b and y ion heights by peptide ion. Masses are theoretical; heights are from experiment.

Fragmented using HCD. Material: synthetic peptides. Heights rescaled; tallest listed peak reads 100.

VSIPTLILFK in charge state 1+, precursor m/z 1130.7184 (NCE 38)
294.181; 100 y2
407.265; 23 y3
147.113; 13 y1
520.349; 12 y4
498.292; 8 b5
831.534; 6 y7
300.192; 5 b3
187.108; 4 b2
611.376; 4 b6
633.433; 4 y5
724.460; 3 b7

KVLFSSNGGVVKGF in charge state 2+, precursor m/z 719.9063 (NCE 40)
351.203; 100 y3
228.171; 65 b2
166.086; 24 y1
341.255; 18 b3
450.271; 18 y4
890.473; 18 b9
223.108; 12 y2
488.323; 12 b4
989.541; 12 b10

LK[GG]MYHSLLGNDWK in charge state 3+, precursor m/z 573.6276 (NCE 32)
333.192; 100 y2
732.367; 60 y6
619.283; 59 y5
932.484; 49 y8
437.716; 34 b6²⁺
550.800; 34 b8²⁺
803.396; 33 y12²⁺
147.113; 31 y1
394.200; 29 b5²⁺
845.452; 26 y7
682.327; 23 y11²⁺
535.275; 18 y9²⁺
987.508; 16 b7
650.333; 13 b4
494.258; 10 b7²⁺
874.424; 10 b6
356.229; 9 b2
562.262; 9 y4
579.310; 9 b9²⁺
787.392; 9 b5
1069.542; 9 y9
487.270; 7 b3
616.807; 7 y10²⁺
693.845; 7 b11²⁺
448.219; 6 y3
1100.592; 5 b8
1232.606; 5 y10
636.332; 4 b10²⁺

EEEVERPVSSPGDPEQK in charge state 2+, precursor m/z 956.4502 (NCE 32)
501.267; 100 y4
1411.634; 44 b13
275.171; 17 y2
770.368; 11 y7
1142.532; 11 b10
772.347; 8 b6
968.468; 6 b8
762.886; 4 y14²⁺
827.408; 4 y15²⁺
1140.553; 4 y11
147.113; 3 y1
388.135; 3 b3
648.831; 3 y12²⁺
857.400; 3 y8
944.432; 3 y9
1055.500; 3 b9
1296.607; 3 b12
1637.729; 3 b15
404.214; 1 y3
891.929; 1 y16²⁺

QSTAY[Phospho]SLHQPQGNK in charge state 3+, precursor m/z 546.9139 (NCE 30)
543.289; 100 y5
626.280; 96 y10²⁺
661.798; 85 y11²⁺
712.322; 35 y12²⁺
808.406; 34 y7
147.113; 30 y1
404.707; 26 y7²⁺
504.765; 26 y9²⁺
318.177; 25 y3
216.098; 10 b2
671.347; 10 y6
755.838; 10 y13²⁺
461.249; 8 y8²⁺

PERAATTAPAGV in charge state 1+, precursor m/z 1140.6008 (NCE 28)
914.505; 100 y10
798.410; 52 b8
383.204; 30 b3
727.373; 23 b7
1023.522; 23 b11
343.198; 16 y4
966.500; 11 b10
626.326; 9 b6

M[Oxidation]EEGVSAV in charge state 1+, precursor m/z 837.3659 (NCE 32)
277.085; 100 b2
406.128; 93 b3
463.149; 83 b4
562.218; 28 b5
276.155; 10 y3
649.250; 9 b6
720.287; 5 b7
561.288; 4 y6
189.123; 3 y2
118.086; 2 y1
375.224; 1 y4
432.245; 1 y5

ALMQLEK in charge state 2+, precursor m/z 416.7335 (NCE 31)
648.339; 100 y5
389.239; 38 y3
185.128; 25 b2
517.298; 22 y4
147.113; 19 y1
276.155; 18 y2
761.423; 13 y6
324.673; 3 y5²⁺
316.169; 2 b3
381.215; 2 y6²⁺

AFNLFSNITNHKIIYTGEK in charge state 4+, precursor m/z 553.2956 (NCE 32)
882.968; 100 y15²⁺
809.433; 98 y14²⁺
652.354; 46 y11²⁺
219.113; 29 b2
765.917; 29 y13²⁺
597.288; 20 y5
823.456; 20 y7
708.896; 19 y12²⁺
710.372; 19 y6
333.156; 16 b3
434.225; 16 y4
544.809; 11 y9²⁺
939.499; 11 b16²⁺
951.551; 10 y8
601.830; 9 y10²⁺
147.113; 8 y1
588.981; 8 y15³⁺
1088.610; 8 y9
446.240; 7 b4
539.958; 6 y14³⁺
593.308; 6 b5
1303.700; 6 y11
1202.653; 5 y10
476.279; 2 y8²⁺
626.668; 2 b16³⁺

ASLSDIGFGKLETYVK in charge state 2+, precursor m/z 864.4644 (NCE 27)
1141.625; 100 y10
728.888; 50 y13²⁺
937.535; 50 y8
147.113; 38 y1
474.219; 38 b5
627.858; 25 y11²⁺
685.372; 25 y12²⁺
1084.604; 25 y9
1254.709; 25 y11
1369.736; 25 y12
1456.768; 25 y13
246.181; 12 y2
510.292; 12 y4
791.393; 12 b8
828.946; 12 y15²⁺
1089.594; 12 b11
1319.684; 12 b13

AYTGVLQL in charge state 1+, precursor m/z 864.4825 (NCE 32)
492.245; 100 b5
393.177; 52 b4
260.160; 47 y2
235.108; 32 b2
373.245; 31 y3
605.329; 31 b6
336.155; 23 b3

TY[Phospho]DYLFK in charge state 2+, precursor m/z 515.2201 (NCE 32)
294.181; 100 y2
460.112; 95 b3
685.356; 76 y5
928.385; 75 y6
147.113; 72 y1
623.175; 63 b4
345.085; 45 b2
570.329; 30 y4
407.265; 29 y3
736.259; 15 b5

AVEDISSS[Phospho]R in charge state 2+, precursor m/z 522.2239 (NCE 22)
873.335; 100 y7
171.113; 67 b2
744.292; 41 y6
437.171; 37 y7²⁺
516.181; 27 y4
486.705; 17 y8²⁺
300.155; 14 b3
415.182; 14 b4
629.265; 9 y5
528.266; 7 b5
175.119; 5 y1

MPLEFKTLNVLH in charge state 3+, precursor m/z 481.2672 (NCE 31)
156.077; 100 y1
655.877; 73 y11²⁺
607.351; 41 y10²⁺
269.161; 26 y2
696.404; 24 y6
550.809; 22 y9²⁺
482.272; 18 y4
486.287; 17 y8²⁺
595.356; 15 y5
824.499; 9 y7
971.567; 9 y8
342.185; 8 b3
368.229; 7 y3
412.753; 7 y7²⁺
1100.610; 7 y9
229.101; 6 b2
471.227; 5 b4
348.706; 2 y6²⁺
587.320; 2 b10²⁺
618.296; 2 b5
298.182; 1 y5²⁺
1213.694; 1 y10